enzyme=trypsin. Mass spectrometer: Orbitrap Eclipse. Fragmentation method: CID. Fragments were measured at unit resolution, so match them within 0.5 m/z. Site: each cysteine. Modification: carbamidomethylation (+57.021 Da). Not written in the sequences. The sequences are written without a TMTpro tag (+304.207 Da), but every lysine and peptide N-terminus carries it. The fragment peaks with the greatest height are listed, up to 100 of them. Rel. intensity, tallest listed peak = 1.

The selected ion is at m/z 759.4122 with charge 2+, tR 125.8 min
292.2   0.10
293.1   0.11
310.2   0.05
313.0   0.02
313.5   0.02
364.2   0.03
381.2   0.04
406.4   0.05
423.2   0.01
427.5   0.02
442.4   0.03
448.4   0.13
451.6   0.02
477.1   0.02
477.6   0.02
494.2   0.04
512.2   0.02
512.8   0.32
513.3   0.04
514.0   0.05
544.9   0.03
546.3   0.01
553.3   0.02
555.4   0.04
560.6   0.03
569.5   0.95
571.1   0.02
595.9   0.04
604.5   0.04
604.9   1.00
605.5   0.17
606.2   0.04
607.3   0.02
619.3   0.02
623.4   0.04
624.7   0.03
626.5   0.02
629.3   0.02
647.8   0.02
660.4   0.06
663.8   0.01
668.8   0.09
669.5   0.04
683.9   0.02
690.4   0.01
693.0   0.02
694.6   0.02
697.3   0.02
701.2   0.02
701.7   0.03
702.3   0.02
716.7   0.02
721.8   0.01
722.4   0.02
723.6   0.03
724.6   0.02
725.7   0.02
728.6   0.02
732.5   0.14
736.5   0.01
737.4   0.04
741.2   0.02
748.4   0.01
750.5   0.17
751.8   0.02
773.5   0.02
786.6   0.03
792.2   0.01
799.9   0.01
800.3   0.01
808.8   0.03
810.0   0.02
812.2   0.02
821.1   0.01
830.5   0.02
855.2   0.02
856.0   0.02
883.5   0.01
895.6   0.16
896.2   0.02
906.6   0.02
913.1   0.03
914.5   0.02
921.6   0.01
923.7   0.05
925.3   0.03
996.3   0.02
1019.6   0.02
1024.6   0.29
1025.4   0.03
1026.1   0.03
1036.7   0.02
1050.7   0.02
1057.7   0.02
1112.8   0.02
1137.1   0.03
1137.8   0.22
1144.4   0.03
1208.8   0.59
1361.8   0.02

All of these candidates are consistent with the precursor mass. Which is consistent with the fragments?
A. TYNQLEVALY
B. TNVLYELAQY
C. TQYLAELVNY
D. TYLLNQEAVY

The answer is B.

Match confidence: 99%
Peak assignments: b8 (1208.8), b6 (1024.6), b7 (1137.8), y5-H2O (605.5), p-H2O^2+ (750.5), b5 (895.6), b4 (732.5), y2-NH3 (293.1), y2-H2O (292.2), y2 (310.2), b1 (406.4), y4 (494.2), y5 (623.4), y3 (381.2), y6 (786.6), y3-NH3 (364.2)